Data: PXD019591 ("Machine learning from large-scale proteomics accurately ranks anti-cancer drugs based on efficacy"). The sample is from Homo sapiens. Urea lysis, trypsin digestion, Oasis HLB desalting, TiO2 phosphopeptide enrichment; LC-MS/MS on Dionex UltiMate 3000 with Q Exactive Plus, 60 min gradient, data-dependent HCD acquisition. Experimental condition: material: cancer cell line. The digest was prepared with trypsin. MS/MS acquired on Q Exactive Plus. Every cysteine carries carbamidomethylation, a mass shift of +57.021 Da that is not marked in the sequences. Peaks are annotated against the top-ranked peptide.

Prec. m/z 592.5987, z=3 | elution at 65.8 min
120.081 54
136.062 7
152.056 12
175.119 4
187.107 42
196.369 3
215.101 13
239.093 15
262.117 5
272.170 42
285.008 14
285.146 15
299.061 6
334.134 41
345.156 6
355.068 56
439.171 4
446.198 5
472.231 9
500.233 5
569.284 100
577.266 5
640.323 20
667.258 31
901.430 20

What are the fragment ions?
175.12,y1
272.17,y2
439.17,y3
667.26,y5
334.13,y5 2+
215.10,b2
577.27,b5
472.23,y4-H3PO4
569.28,y5-H3PO4
285.15,y5-H3PO4 2+
640.32,y6-H3PO4
901.43,y9-H3PO4
187.11,a2
262.12,NF internal
120.08,Imm-F

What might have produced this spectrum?
* DVTNFTVGGFAPMS(+79.97)PR	very strong, 99%

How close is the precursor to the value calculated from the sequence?
Compared with the calculated m/z (592.5989), the error amounts to -0.4 ppm.

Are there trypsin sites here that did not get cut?
There are none.

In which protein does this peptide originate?
Transcription elongation factor SPT5 (SUPT5H, O00267), residues 653 to 668.

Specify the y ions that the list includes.
y1, y2, y3 and y5.